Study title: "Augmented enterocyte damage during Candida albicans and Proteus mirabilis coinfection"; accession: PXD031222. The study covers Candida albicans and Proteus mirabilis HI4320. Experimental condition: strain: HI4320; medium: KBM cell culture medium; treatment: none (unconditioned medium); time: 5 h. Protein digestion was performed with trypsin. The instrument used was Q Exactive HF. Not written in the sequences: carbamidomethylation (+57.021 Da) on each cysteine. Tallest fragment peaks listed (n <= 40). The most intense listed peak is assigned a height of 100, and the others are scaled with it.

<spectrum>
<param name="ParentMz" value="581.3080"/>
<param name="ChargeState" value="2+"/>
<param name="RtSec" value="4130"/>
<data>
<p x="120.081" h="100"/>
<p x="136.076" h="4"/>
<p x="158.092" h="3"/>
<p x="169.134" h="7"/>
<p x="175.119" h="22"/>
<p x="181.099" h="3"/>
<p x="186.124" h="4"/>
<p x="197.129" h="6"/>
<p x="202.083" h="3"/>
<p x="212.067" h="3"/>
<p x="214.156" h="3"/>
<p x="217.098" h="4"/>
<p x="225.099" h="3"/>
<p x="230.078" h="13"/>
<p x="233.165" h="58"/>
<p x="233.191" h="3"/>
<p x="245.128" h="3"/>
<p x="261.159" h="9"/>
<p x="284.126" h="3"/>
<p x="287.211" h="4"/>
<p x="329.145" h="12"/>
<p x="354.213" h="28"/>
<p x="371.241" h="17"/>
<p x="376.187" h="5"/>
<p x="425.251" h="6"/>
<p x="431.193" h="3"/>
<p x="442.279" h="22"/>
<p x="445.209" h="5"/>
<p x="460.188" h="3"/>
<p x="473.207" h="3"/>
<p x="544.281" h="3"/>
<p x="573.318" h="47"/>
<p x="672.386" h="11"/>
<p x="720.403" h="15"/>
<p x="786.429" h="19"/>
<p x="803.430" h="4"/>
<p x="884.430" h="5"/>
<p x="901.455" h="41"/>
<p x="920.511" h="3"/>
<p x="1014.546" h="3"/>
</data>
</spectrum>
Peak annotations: y1 +R (175.12), y3 +PV (371.24), y4 +A (442.28), y5 +M (573.32), y6 +V (672.39), y7 +N (786.43), y8 +D (901.46), y9 +I (1014.55), b2 +FI (261.16), b3 +D (376.19), y1-NH3 (158.09), y3-NH3 (354.21), y4-NH3 (425.25), y8-NH3 (884.43), b4-NH3 (473.21), a2 (233.17), internal PV-CO (169.13), internal PV (197.13), internal DN-CO (202.08), internal DN (230.08), internal DNV (329.15), internal DNVM (460.19), Imm-F (120.08)
Suggested sequence: FIDNVMAPVR
Confidence in the match: near certain
Next best: none
Modifications: none
Molecular formula: C52H84N14O14S
Theoretical neutral mass: 1160.6012 Da
Protein match: Dihydroorotase (pyrC, B4EYX5)
Protein's organism: Proteus mirabilis